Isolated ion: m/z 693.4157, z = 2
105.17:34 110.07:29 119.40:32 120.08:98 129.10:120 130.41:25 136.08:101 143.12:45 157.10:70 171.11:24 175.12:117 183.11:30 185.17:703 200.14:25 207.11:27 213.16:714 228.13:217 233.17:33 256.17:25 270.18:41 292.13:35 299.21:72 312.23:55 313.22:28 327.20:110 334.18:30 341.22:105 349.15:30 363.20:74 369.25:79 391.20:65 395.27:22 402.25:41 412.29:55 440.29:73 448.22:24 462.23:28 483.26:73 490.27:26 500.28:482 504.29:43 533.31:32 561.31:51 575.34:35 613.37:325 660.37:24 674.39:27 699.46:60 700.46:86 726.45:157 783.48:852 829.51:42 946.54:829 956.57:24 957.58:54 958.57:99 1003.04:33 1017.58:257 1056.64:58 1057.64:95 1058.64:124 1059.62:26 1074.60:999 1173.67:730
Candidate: VIVGAYGLLPVER
Posterior probability: 50%
Alternatives: VIVGAYGILPVER (50%)
The sequence fits with Ile and with Leu.
Observed mass: 1384.817 Da
Assignments for the leading candidate: int. VG-CO at 129.10; imm. Y at 136.08; int. GL-CO at 143.12; int. VG at 157.10; int. GL at 171.11; y1 at 175.12; a2 at 185.17; b2 at 213.16; int. VGA at 228.13; int. IVG at 270.18; int. GAY at 292.13; b3 at 312.23; int. YGL at 334.18; int. IVGA at 341.22; int. GAYG at 349.15; b4 at 369.25; int. VGAY at 391.20; a5 at 412.29; b5 at 440.29; y4-NH3 at 483.26; y4 at 500.28; y5 at 613.37; b7 at 660.37; y6 at 726.45; y7 at 783.48; y8 at 946.54; y9 at 1017.58; y10 at 1074.60; y11 at 1173.67

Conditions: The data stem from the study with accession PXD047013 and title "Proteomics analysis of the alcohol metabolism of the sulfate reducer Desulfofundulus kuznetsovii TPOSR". Organism: Desulfofundulus sp. TPOSR. Recorded for this sample: strain: TPOSR (DSM 110707); genome: GCF_011393055.1; material: cells; treatment: lactate (20 mM) as electron donor; time: mid-exponential phase. For digestion, trypsin was used. Acquired on Orbitrap Exploris 480 with HCD.